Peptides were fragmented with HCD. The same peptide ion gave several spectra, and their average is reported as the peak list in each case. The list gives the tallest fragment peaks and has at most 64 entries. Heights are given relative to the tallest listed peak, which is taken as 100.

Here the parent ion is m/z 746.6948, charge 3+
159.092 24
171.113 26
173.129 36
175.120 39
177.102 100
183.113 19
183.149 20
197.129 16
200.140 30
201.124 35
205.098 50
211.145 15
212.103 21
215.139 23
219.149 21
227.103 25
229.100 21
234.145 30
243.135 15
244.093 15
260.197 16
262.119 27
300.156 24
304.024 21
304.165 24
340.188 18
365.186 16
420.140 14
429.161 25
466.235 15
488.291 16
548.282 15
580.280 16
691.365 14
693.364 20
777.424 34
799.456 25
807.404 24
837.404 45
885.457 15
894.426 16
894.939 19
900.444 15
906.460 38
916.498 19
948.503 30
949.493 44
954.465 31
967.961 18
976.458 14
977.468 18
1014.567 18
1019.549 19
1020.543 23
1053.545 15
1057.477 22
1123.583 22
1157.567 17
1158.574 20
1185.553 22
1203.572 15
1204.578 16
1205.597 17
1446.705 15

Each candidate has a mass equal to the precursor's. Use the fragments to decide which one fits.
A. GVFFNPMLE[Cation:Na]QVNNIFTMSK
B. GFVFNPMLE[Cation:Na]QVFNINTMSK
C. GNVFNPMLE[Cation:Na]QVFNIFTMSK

B: GFVFNPMLE[Cation:Na]QVFNINTMSK. Count the b and y ions that match: 12 for A, 16 for B and 3 for C.

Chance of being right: 99%
Fragment ions:
- a2, 177.102
- b2, 205.098
- y2, 234.145
- b3, 304.165
- y3, 365.186
- y4, 466.235
- y5, 580.280
- y6, 693.364
- y7, 807.404
- y14++, 837.404
- y15++, 894.426
- y15++ M+1, 894.939
- b8, 906.460
- y8, 954.465
- y16++, 967.961
- y9, 1053.545
- b9, 1057.477
- b10, 1185.553